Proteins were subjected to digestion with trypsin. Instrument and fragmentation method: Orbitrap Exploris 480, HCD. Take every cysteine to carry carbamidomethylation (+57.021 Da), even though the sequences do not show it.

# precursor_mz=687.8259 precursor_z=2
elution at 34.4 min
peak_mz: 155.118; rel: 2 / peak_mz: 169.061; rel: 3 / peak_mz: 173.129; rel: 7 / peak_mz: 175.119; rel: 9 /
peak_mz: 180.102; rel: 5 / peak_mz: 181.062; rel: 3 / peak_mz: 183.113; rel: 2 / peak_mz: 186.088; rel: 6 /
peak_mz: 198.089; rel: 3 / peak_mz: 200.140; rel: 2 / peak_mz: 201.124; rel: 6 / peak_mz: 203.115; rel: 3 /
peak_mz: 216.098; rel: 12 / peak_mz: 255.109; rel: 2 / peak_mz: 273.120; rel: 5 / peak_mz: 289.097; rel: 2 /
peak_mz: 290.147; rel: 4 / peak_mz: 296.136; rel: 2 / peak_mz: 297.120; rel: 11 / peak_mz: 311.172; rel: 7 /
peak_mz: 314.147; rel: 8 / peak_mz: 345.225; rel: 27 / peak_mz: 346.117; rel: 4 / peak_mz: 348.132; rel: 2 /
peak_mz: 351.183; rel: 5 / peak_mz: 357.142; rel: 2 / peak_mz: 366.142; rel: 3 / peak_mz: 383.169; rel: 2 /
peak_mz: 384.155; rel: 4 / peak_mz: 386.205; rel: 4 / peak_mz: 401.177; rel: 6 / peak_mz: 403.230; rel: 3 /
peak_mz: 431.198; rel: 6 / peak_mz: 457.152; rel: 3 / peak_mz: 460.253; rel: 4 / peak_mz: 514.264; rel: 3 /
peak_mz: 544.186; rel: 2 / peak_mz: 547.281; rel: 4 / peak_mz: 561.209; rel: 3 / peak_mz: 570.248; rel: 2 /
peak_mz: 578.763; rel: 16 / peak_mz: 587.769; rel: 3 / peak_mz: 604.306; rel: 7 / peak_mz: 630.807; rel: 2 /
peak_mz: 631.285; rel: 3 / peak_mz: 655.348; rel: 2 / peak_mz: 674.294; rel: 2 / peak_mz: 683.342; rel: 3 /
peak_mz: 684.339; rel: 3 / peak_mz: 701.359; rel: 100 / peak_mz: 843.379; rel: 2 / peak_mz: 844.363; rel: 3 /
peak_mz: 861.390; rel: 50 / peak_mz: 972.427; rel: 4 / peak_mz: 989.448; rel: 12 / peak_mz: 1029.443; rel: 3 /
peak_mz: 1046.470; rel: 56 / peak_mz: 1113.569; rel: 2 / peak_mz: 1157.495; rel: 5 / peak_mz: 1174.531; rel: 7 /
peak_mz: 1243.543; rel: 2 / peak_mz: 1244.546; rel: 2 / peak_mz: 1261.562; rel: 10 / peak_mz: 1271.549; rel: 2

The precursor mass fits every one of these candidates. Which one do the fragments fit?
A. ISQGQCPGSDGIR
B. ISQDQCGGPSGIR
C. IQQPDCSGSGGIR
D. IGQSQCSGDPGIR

It is A, ISQGQCPGSDGIR. Matched b and y ions: 19 for A, 8 for B, 4 for C and 12 for D.

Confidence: 0.99
Interpreted peaks: 175.119 (y1) | 345.225 (y3) | 460.253 (y4) | 547.281 (y5) | 604.306 (y6) | 701.359 (y7) | 351.183 (y7^2) | 861.390 (y8) | 431.198 (y8^2) | 989.448 (y9) | 1046.470 (y10) | 1174.531 (y11) | 587.769 (y11^2) | 1261.562 (y12) | 631.285 (y12^2) | 201.124 (b2) | 386.205 (b4) | 514.264 (b5) | 674.294 (b6) | 683.342 (y7-H2O) | 684.339 (y7-NH3) | 843.379 (y8-H2O) | 844.363 (y8-NH3) | 972.427 (y9-NH3) | 1029.443 (y10-NH3) | 1157.495 (y11-NH3) | 578.763 (y11-H2O^2) | 1243.543 (y12-H2O) | 1244.546 (y12-NH3) | 183.113 (b2-H2O) | 311.172 (b3-H2O) | 173.129 (a2) | 186.088 (internal QG) | 198.089 (internal SQ-H2O) | 216.098 (internal SQ) | 255.109 (internal SQG-H2O) | 273.120 (internal SQG) | 289.097 (internal QC) | 314.147 (internal QGQ) | 346.117 (internal GQC) | 357.142 (internal PGSD) | 401.177 (internal SQGQ)